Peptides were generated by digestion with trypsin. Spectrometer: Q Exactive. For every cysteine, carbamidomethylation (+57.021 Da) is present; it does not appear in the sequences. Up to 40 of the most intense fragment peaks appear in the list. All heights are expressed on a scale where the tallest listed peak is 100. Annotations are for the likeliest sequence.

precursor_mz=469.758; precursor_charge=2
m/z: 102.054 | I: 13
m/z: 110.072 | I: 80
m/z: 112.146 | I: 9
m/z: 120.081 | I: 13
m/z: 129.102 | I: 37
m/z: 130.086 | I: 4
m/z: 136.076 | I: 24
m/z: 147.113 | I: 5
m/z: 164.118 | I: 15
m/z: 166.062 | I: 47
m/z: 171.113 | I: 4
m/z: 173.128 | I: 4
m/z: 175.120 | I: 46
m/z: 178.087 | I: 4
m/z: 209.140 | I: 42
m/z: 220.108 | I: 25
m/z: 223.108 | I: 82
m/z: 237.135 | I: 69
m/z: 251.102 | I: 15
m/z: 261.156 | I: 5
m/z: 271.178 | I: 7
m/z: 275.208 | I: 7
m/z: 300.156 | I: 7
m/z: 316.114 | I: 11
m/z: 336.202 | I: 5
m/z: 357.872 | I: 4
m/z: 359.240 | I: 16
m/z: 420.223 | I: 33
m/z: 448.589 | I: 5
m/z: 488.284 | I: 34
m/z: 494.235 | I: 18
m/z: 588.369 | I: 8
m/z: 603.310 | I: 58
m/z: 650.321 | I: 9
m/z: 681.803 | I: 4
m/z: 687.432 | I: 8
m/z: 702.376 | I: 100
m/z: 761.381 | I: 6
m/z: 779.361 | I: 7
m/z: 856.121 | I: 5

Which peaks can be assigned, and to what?
702.376 (y6), 110.072 (H immonium), 237.135 (b2), 603.310 (y5), 175.120 (y1), 209.140 (a2), 488.284 (y4), 420.223 (y7++), 359.240 (y3), 102.054 (E immonium), 316.114 (internal DEA), 271.178 (y2-NH3), 336.202 (b3)

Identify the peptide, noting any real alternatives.
VHVDEALR
Conf.: 99%

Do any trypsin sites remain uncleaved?
Missed cleavages: none.

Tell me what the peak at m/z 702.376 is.
What appears at m/z 702.376 is y6, namely the last 6 residues (VDEALR), charge 1+.